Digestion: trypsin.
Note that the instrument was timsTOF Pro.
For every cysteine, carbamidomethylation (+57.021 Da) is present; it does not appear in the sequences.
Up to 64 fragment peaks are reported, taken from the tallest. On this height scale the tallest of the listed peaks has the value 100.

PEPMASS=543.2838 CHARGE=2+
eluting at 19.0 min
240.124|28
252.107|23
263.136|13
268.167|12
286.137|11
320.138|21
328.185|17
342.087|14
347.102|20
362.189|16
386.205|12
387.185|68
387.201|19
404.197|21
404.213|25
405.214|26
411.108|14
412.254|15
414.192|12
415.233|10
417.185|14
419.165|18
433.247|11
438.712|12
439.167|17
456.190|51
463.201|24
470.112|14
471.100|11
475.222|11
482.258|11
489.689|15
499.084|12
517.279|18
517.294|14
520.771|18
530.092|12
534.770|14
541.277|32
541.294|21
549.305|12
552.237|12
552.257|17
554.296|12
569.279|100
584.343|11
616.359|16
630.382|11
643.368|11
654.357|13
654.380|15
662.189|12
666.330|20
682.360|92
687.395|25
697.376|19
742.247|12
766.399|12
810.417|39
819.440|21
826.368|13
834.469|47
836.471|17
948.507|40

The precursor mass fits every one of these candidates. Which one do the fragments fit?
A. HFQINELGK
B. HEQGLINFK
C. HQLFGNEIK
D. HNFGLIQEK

HNFGLIQEK, listed as D. Matched fragment ions of the b and y series: 1 for A, 1 for B, 1 for C and 11 for D.

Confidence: confident
Interpreted peaks: 404.213 y3 | 517.294 y4 | 630.382 y5 | 687.395 y6 | 834.469 y7 | 948.507 y8 | 252.107 b2 | 456.190 b4 | 569.279 b5 | 682.360 b6 | 810.417 b7 | 386.205 y3-H2O | 387.185 y3-NH3 | 439.167 b4-NH3 | 552.257 b5-NH3 | 534.770 prec-NH3 2+ | 412.254 int. GLIQ